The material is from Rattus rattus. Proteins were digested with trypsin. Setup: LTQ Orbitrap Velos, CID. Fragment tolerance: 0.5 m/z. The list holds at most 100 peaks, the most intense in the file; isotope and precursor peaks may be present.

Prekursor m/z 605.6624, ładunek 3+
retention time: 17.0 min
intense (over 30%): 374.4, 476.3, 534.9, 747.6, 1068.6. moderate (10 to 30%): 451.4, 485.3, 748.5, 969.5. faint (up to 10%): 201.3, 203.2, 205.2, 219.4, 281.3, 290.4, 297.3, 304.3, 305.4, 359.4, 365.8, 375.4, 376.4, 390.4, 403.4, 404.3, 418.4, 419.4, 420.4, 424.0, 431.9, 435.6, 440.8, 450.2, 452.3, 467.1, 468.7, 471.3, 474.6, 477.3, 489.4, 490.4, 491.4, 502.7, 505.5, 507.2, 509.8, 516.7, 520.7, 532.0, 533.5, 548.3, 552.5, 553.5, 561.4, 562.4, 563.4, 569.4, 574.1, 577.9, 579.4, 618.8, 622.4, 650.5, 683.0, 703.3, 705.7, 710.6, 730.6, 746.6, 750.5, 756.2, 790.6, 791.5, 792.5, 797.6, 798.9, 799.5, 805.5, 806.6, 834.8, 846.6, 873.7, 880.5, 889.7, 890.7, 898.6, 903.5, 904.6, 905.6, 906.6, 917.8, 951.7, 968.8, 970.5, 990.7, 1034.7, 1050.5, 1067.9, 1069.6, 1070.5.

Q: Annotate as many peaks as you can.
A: y4(2+) (374.4) | y5(2+) (424.0) | b5-H2O(2+) (440.8) | y1 (451.4) | b1 (452.3) | b6-H2O(2+) (476.3) | b6(2+) (485.3) | b7(2+) (534.9) | y2-H2O (561.4) | y2-NH3 (562.4) | y2-NH3 iso1 (563.4) | y2 (579.4) | y3 (650.5) | y4 (747.6) | y4 iso1 (748.5) | y5 (846.6) | b6 (969.5) | b6 iso1 (970.5) | b7 (1068.6) | b7 iso1 (1069.6)

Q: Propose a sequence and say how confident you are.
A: [iTRAQ8plex]-M[Oxidation]EESTAVPAQK[iTRAQ8plex] (confidence 99%)